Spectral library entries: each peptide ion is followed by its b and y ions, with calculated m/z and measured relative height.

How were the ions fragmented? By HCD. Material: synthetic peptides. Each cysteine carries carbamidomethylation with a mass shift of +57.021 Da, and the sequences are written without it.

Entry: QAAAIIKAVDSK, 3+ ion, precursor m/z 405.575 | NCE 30
147.113 : 14 (y1), 200.103 : 4 (b2),
234.145 : 100 (y2), 271.140 : 1 (b3),
342.177 : 4 (b4), 349.172 : 14 (y3),
380.732 : 12 (y7²⁺), 448.240 : 9 (y4),
472.792 : 17 (y9²⁺), 508.311 : 15 (y10²⁺),
519.277 : 52 (y5), 543.830 : 6 (y11²⁺),
647.372 : 46 (y6), 760.456 : 25 (y7),
873.540 : 6 (y8)

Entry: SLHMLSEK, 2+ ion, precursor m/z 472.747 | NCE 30
147.113 : 17 (y1), 201.123 : 6 (b2),
276.155 : 4 (y2), 338.182 : 25 (b3),
363.187 : 13 (y3), 372.689 : 100 (y6²⁺),
429.231 : 8 (y7²⁺), 469.223 : 14 (b4),
476.271 : 17 (y4), 582.307 : 6 (b5),
607.312 : 35 (y5), 669.339 : 3 (b6),
744.371 : 34 (y6), 798.381 : 2 (b7)

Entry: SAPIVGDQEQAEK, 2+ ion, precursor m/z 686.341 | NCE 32
147.113 : 22 (y1), 159.076 : 5 (b2),
256.129 : 19 (b3), 276.155 : 4 (y2),
347.193 : 8 (y3), 369.213 : 9 (b4),
468.282 : 2 (b5), 475.251 : 8 (y4),
502.238 : 4 (y9²⁺), 604.294 : 7 (y5),
607.307 : 43 (y11²⁺), 640.330 : 2 (b7),
732.352 : 12 (y6), 847.379 : 11 (y7),
904.401 : 86 (y8), 1003.469 : 100 (y9),
1116.553 : 17 (y10), 1213.606 : 8 (y11),
1225.570 : 12 (b12)

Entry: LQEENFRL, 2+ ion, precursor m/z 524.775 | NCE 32
132.102 : 2 (y1), 242.150 : 20 (b2),
288.203 : 5 (y2), 371.193 : 3 (b3),
435.271 : 6 (y3), 459.227 : 22 (b7²⁺),
549.314 : 14 (y4), 678.357 : 23 (y5),
807.400 : 100 (y6), 917.448 : 2 (b7),
935.458 : 15 (y7)

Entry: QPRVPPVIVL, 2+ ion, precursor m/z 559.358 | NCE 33
132.102 : 11 (y1), 231.170 : 38 (y2),
289.674 : 16 (b5²⁺), 338.200 : 10 (b6²⁺),
344.254 : 2 (y3), 387.735 : 7 (b7²⁺),
444.277 : 7 (b8²⁺), 481.288 : 5 (b4),
637.428 : 2 (y6), 774.462 : 100 (b7),
887.546 : 100 (b8), 986.615 : 6 (b9)

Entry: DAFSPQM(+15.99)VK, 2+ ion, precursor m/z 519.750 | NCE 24
147.113 : 8 (y1), 187.071 : 31 (b2),
246.181 : 3 (y2), 309.668 : 30 (y5²⁺),
334.140 : 33 (b3), 353.184 : 8 (y6²⁺),
393.217 : 4 (y3), 421.172 : 21 (b4),
426.718 : 49 (y7²⁺), 521.275 : 3 (y4),
618.328 : 100 (y5), 705.360 : 94 (y6),
793.319 : 1 (b7), 852.428 : 35 (y7),
892.387 : 1 (b8)

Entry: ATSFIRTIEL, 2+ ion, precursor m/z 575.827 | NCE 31
132.102 : 25 (y1), 173.092 : 24 (b2),
631.377 : 23 (y5), 676.378 : 6 (b6),
744.461 : 35 (y6), 777.425 : 11 (b7),
890.509 : 18 (b8), 891.530 : 37 (y7),
978.562 : 100 (y8), 1019.552 : 25 (b9),
1079.609 : 6 (y9)

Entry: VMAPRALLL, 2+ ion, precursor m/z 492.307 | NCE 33
132.102 : 12 (y1), 231.116 : 28 (b2),
245.186 : 5 (y2), 302.153 : 3 (b3),
585.408 : 3 (y5), 626.344 : 4 (b6),
682.461 : 50 (y6), 739.428 : 21 (b7),
753.498 : 100 (y7), 852.512 : 14 (b8),
884.539 : 35 (y8)

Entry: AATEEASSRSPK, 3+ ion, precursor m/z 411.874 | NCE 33
143.081 : 62 (b2), 147.113 : 18 (y1),
366.704 : 13 (y7²⁺), 431.225 : 47 (y8²⁺),
495.746 : 46 (y9²⁺), 546.270 : 100 (y10²⁺),
574.331 : 12 (y5), 581.789 : 16 (y11²⁺),
661.363 : 56 (y6), 732.400 : 88 (y7),
861.442 : 71 (y8)